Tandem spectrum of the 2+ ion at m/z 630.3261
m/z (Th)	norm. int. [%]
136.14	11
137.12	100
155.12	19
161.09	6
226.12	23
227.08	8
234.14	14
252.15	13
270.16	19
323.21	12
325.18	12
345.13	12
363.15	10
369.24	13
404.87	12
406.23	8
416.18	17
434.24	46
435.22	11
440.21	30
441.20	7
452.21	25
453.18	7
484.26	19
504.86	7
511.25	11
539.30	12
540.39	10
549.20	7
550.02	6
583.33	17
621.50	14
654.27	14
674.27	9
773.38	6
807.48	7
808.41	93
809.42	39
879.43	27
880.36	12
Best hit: EDK[Label:13C(6)15N(2)]APQVDVDK[Label:13C(6)15N(2)]
Estimated confidence: 99%
Modified residues: a heavy SILAC label on K3 and a heavy SILAC label on K11
Monoisotopic mass: 1258.6376 Da
Error: +0.0 ppm
Explained intensity: 70%
Protein match: Glycine--tRNA ligase (GARS1, P41250)
Position in protein: 83-93
Species: Homo sapiens
Neutral mass: 1258.638 Da
Order not fixed by the main ion series: E1-K3
What each peak is:
* 137.12 = y1-H2O
* 155.12 = y1
* 252.15 = y2-H2O
* 270.16 = y2
* 363.15 = b3-H2O
* 369.24 = y3
* 404.87 = y7++
* 434.24 = b4-H2O
* 440.21 = y8++
* 452.21 = b4
* 453.18 = b4 isotope
* 484.26 = y4
* 549.20 = b5
* 583.33 = y5
* 621.50 = parent-H2O++
* 808.41 = y7
* 809.42 = y7 isotope
* 879.43 = y8
* 880.36 = y8 isotope

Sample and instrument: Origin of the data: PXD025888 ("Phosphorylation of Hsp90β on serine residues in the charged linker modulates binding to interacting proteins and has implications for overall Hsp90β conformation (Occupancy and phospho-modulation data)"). Sample from Homo sapiens. Instrument = Orbitrap Fusion. Fragments were measured at unit resolution, so match them within 0.5 m/z.